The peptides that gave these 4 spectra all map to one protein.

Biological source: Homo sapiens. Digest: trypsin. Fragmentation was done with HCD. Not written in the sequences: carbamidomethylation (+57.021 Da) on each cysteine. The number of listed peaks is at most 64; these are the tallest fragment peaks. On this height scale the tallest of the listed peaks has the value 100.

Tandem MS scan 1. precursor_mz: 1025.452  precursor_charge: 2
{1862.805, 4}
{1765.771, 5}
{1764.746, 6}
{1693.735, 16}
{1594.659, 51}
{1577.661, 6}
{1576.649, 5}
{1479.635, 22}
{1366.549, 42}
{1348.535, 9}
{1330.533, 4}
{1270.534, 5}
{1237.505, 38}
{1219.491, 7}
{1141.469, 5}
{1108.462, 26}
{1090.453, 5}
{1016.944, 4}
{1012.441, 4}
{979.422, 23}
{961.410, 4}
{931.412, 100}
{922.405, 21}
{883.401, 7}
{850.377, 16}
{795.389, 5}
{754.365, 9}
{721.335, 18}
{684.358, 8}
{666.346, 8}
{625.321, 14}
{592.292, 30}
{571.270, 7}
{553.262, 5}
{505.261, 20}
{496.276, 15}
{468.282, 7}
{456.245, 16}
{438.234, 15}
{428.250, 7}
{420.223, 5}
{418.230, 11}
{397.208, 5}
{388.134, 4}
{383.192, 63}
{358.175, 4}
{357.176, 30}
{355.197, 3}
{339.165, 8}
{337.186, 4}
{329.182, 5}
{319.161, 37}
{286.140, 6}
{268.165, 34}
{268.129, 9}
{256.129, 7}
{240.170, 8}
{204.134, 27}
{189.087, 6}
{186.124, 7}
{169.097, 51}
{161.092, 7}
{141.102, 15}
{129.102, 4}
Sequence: TSPAVDLEEEEEESSVDGK
Chance of being right: 0.99
Identified fragments: 129.102 [y1-H2O] | 141.102 [int(PA-CO)] | 161.092 [a2] | 169.097 [int(PA)] | 186.124 [y2-H2O] | 189.087 [b2] | 204.134 [y2] | 256.129 [int(SPA)] | 268.129 [b3-H2O] | 268.165 [int(PAV)] | 286.140 [b3] | 319.161 [y3] | 329.182 [a4] | 339.165 [b4-H2O] | 355.197 [int(SPAV)] | 357.176 [b4] | 383.192 [int(PAVD)] | 388.134 [int(EEE)] | 418.230 [y4] | 428.250 [a5] | 438.234 [b5-H2O] | 456.245 [b5] | 496.276 [int(PAVDL)] | 505.261 [y5] | 553.262 [b6-H2O] | 571.270 [b6] | 592.292 [y6] | 625.321 [int(PAVDLE)] | 666.346 [b7-H2O] | 684.358 [b7] | 721.335 [y7] | 795.389 [b8-H2O] | 850.377 [y8] | 922.405 [y17-H2O²⁺] | 931.412 [y17²⁺] | 961.410 [y9-H2O] | 979.422 [y9] | 1016.944 [p-NH3²⁺] | 1090.453 [y10-H2O] | 1108.462 [y10] | 1219.491 [y11-H2O] | 1237.505 [y11] | 1348.535 [y12-H2O] | 1366.549 [y12] | 1479.635 [y13] | 1576.649 [y14-H2O] | 1577.661 [y14-H2O+i] | 1594.659 [y14] | 1693.735 [y15]

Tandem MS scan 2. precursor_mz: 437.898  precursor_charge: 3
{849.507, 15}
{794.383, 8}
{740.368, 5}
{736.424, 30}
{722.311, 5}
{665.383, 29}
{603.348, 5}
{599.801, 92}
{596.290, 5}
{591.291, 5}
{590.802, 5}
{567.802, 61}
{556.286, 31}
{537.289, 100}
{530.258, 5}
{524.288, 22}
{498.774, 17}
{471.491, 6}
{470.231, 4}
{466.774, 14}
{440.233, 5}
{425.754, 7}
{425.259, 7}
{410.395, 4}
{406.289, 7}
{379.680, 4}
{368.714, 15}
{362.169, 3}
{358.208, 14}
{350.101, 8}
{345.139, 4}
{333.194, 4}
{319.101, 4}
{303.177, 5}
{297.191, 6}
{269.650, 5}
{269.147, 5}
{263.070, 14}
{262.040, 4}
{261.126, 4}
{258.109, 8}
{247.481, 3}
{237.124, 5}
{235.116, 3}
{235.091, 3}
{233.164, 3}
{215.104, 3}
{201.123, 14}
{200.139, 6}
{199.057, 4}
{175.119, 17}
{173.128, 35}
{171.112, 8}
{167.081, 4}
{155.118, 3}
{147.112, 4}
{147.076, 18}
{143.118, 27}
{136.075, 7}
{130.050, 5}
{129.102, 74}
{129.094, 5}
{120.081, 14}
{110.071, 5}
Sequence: LSDM[+15.9949]LAKPHQR
Chance of being right: 0.99
Identified fragments: 110.071 [H immonium] | 173.128 [a2] | 175.119 [y1] | 200.139 [int(AK)] | 201.123 [b2] | 261.126 [int(M[+15.9949]L)] | 263.070 [int(DM[+15.9949])] | 269.147 [y4²⁺] | 297.191 [int(AKP)] | 303.177 [y2] | 333.194 [y5²⁺] | 350.101 [int(SDM[+15.9949])] | 368.714 [y6²⁺] | 425.259 [y7²⁺] | 440.233 [y3] | 466.774 [y8-CH4SO²⁺] | 498.774 [y8²⁺] | 524.288 [y9-CH4SO²⁺] | 537.289 [y4] | 556.286 [y9²⁺] | 567.802 [y10-CH4SO²⁺] | 590.802 [y10-H2O²⁺] | 591.291 [y10-NH3²⁺] | 599.801 [y10²⁺] | 665.383 [y5] | 736.424 [y6] | 849.507 [y7]

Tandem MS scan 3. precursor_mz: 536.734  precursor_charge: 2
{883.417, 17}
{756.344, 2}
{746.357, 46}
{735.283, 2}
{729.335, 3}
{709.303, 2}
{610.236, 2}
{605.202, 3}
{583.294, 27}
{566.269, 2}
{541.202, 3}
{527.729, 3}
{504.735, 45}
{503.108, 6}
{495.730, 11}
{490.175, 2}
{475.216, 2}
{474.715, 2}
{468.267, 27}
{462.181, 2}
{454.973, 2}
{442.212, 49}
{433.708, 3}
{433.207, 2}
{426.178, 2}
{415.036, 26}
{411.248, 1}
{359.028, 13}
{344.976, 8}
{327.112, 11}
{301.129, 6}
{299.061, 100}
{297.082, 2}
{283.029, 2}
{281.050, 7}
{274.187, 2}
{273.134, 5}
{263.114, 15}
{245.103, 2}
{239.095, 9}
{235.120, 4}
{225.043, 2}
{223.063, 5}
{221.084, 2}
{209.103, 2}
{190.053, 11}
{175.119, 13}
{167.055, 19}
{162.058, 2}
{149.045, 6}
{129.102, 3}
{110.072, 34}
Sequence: [+42.0106]-M[+15.9949]HYDGHVR
Chance of being right: 0.99
Identified fragments: 110.072 [H immonium] | 162.058 [a1] | 175.119 [y1] | 190.053 [b1] | 263.114 [b2-CH4SO] | 273.134 [int(HY-CO)] | 274.187 [y2] | 301.129 [int(HY)] | 327.112 [b2] | 411.248 [y3] | 426.178 [b3-CH4SO] | 433.207 [y7-H2O²⁺] | 442.212 [y7²⁺] | 462.181 [a3] | 468.267 [y4] | 490.175 [b3] | 504.735 [p-CH4SO²⁺] | 527.729 [p-H2O²⁺] | 541.202 [b4-CH4SO] | 566.269 [y5-NH3] | 583.294 [y5] | 605.202 [b4] | 729.335 [y6-NH3] | 735.283 [b6-CH4SO] | 746.357 [y6] | 883.417 [y7]

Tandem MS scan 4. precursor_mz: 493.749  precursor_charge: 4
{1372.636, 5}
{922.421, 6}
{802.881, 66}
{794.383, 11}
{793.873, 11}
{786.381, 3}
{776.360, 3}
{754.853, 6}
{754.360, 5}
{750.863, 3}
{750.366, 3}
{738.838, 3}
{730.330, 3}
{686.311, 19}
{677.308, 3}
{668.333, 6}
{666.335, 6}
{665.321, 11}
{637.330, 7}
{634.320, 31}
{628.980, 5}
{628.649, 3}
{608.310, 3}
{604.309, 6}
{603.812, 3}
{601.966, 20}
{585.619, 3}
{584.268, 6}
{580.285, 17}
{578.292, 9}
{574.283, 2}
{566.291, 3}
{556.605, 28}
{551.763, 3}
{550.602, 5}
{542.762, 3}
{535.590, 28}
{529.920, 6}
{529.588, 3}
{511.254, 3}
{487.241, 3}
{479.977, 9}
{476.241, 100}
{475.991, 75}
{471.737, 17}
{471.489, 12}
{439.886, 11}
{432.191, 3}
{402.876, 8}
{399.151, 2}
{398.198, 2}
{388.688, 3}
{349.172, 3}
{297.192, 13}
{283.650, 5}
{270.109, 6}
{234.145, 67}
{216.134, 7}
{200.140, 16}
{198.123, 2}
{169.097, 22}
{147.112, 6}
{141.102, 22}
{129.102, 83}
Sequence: APAKPGDEGKVEQGMKDSK
Chance of being right: 0.99
Identified fragments: 129.102 [y1-H2O] | 141.102 [a2] | 147.112 [y1] | 169.097 [b2] | 200.140 [int(AK)] | 216.134 [y2-H2O] | 234.145 [y2] | 270.109 [int(PGD)] | 297.192 [int(PAK)] | 349.172 [y3] | 388.688 [y7-NH3²⁺] | 399.151 [int(PGDE)] | 402.876 [y11³⁺] | 432.191 [int(GMKD)] | 475.991 [y18⁴⁺] | 476.241 [b10²⁺] | 511.254 [y9²⁺] | 535.590 [y15³⁺] | 566.291 [y10-H2O²⁺] | 578.292 [y16³⁺] | 580.285 [b17³⁺] | 584.268 [int(PGDEGK)] | 601.966 [y17³⁺] | 603.812 [y11²⁺] | 608.310 [y5] | 634.320 [y18³⁺] | 637.330 [b7] | 665.321 [y6] | 668.333 [y12²⁺] | 754.360 [y14²⁺] | 776.360 [y7-NH3] | 793.873 [y15-H2O²⁺] | 802.881 [y15²⁺] | 922.421 [y8]

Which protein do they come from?
Pleckstrin homology domain-containing family G member 5 (PLEKHG5, O94827).

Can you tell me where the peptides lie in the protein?
MHYDGHVR (1-8), TSPAVDLEEEEEESSVDGK (31-49), APAKPGDEGKVEQGMKDSK (147-165), LSDMLAKPHQR (477-487).

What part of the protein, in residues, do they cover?
Covered: 57 of 1006 residues = 6%.